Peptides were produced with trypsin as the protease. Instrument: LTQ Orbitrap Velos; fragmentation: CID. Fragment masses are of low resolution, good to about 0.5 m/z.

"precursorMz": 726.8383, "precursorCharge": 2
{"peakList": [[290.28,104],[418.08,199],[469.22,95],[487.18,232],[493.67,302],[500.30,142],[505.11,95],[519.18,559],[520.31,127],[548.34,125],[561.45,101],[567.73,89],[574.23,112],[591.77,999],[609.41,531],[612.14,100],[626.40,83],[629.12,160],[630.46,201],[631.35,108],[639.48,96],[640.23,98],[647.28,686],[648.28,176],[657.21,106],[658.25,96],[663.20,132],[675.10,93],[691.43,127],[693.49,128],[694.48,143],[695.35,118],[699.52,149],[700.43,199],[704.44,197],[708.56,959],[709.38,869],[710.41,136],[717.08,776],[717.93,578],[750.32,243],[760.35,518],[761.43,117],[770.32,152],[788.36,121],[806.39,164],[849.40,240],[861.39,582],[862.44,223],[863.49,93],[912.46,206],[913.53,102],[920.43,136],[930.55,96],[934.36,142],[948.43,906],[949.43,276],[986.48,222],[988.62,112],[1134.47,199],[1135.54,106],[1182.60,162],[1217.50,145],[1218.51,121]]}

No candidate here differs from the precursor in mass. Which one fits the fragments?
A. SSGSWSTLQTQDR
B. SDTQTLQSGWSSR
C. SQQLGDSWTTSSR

A, i.e. SSGSWSTLQTQDR. Matched b and y ions stand at 15 for A, 2 for B and 1 for C.

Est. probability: 99%
Marked peaks:
418.08 → y3
487.18 → b5-18
505.11 → b5
519.18 → y4
520.31 → y4 M+1
567.73 → y9^2+
574.23 → b6-18
647.28 → y5
648.28 → y5 M+1
760.35 → y6
761.43 → y6 M+1
788.36 → b8-18
806.39 → b8
861.39 → y7
862.44 → y7 M+1
934.36 → b9
948.43 → y8
949.43 → y8 M+1
1134.47 → y9
1135.54 → y9 M+1